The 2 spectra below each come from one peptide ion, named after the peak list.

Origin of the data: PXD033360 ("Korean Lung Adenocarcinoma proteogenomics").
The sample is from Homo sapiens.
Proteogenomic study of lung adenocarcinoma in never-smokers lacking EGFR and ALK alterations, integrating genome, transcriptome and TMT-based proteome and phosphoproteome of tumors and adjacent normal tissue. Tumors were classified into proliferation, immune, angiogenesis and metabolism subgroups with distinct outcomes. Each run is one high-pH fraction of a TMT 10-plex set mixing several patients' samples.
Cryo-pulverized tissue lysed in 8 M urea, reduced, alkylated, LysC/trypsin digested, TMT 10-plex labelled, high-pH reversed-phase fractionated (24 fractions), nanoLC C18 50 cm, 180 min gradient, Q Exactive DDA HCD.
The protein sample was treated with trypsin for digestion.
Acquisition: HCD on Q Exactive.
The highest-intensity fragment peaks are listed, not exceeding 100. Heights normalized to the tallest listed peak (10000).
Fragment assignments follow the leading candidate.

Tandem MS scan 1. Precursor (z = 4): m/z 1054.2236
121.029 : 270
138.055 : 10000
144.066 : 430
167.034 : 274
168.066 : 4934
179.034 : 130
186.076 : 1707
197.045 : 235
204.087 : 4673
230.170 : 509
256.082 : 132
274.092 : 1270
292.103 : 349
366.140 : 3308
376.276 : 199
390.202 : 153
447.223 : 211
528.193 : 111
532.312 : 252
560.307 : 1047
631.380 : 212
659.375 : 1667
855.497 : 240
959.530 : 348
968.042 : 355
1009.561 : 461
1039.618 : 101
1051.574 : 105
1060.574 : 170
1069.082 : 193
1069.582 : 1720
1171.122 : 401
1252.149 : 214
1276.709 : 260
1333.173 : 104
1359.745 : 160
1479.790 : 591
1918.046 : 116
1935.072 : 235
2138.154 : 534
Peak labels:
  376.276 y1
  1276.709 y9
  390.202 b1
  447.223 b2
  560.307 b3
  659.375 b4
  855.497 b6
  1039.618 b8
  532.312 a3
  631.380 a4
  138.055 ox HexNAc fragment
  144.066 ox HexNAc fragment
  168.066 ox HexNAc-2H2O
  186.076 ox HexNAc-H2O
  204.087 ox HexNAc
  274.092 ox NeuAc-H2O
  292.103 ox NeuAc
  366.140 ox HexHexNAc
  528.193 ox Hex2HexNAc
  968.042 Y0++
  1069.582 Y1++
  1171.122 Y2++
  1252.149 Y3++
  1333.173 Y4++
  1935.072 Y0
  2138.154 Y1
  230.170 cleaved tag
Putative peptide: (+229.16)-C(+57.02)GLVPVLAENYN(+2278.81)K(+229.16)
Certainty: 0.90

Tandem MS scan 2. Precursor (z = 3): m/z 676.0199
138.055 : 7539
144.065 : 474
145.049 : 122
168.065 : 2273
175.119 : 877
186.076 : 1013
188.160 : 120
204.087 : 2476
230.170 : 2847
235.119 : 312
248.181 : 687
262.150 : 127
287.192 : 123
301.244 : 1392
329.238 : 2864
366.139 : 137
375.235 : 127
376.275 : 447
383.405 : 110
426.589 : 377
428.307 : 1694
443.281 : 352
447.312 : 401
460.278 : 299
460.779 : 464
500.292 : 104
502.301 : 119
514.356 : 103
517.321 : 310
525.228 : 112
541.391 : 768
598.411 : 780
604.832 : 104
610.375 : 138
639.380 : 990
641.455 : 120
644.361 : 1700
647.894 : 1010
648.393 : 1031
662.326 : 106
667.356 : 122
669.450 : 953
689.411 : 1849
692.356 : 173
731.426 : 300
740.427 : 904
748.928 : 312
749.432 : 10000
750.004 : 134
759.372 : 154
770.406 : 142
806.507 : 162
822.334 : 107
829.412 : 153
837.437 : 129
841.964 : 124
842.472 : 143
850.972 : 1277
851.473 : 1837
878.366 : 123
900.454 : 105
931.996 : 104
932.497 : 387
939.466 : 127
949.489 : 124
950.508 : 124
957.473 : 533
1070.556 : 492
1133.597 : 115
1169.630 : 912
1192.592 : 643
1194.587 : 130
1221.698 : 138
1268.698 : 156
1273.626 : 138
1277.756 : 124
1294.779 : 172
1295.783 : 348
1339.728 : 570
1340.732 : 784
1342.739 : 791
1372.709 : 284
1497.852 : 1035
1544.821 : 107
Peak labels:
  175.119 y1
  262.150 y2
  375.235 y3
  329.238 b1
  428.307 b2
  541.391 b3
  598.411 b4
  669.450 b5
  806.507 b6
  460.779 b7++
  517.321 b8++
  301.244 a1
  641.455 a5
  138.055 ox HexNAc fragment
  144.065 ox HexNAc fragment
  168.065 ox HexNAc-2H2O
  186.076 ox HexNAc-H2O
  204.087 ox HexNAc
  366.139 ox HexHexNAc
  647.894 Y0++
  749.432 Y1++
  850.972 Y2++
  931.996 Y3++
  1294.779 Y0
  1497.852 Y1
  230.170 cleaved tag
  648.393 Y0++ 13C
  851.473 Y2++ 13C
  932.497 Y3++ 13C
  1295.783 Y0 13C
Putative peptide: (+229.16)-VVLGAHN(+730.26)LSR with an M+1 precursor
Certainty: 0.90